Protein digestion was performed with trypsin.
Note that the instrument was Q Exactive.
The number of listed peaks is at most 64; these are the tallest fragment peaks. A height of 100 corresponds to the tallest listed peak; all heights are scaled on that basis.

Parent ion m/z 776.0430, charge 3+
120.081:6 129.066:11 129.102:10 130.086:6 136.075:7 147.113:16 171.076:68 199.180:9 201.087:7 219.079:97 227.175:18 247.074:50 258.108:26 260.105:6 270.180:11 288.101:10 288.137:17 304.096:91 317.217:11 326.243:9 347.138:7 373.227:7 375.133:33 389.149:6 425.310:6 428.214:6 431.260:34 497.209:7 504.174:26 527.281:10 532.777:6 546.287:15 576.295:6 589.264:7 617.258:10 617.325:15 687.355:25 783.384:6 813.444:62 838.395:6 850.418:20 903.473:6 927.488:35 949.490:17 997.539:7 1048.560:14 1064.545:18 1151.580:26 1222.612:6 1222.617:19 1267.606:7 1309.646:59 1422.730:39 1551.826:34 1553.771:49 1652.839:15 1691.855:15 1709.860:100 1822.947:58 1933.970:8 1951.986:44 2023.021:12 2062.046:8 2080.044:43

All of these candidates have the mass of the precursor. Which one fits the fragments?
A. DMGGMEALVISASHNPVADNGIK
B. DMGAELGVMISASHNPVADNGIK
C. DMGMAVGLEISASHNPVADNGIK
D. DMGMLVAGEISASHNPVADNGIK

Result: B, DMGAELGVMISASHNPVADNGIK.

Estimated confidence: 99%
Peak labels:
1709.860  y17
219.079  a2
304.096  b3
813.444  y8
1309.646  y13
1822.947  y18
247.074  b2
1553.771  y15
1951.986  y19
2080.044  y21
1422.730  y14
927.488  y9
431.260  y4
375.133  b4
258.108  int. GAE
1151.580  y11
504.174  b5
1222.617  y12
1064.545  y10
288.137  int. GVM
147.113  y1
1691.855  y17-H2O
1652.839  y16
617.325  y6
546.287  y5
2023.021  y20
129.066  int. GA
317.217  y3
270.180  int. LGV
617.258  b6
129.102  y1-H2O
2062.046  y21-H2O
1933.970  y19-H2O
201.087  int. AE
347.138  a4
589.264  a6
130.086  y1-NH3
576.295  y11^2
389.149  int. MGAE
260.105  int. MGA
532.777  y10^2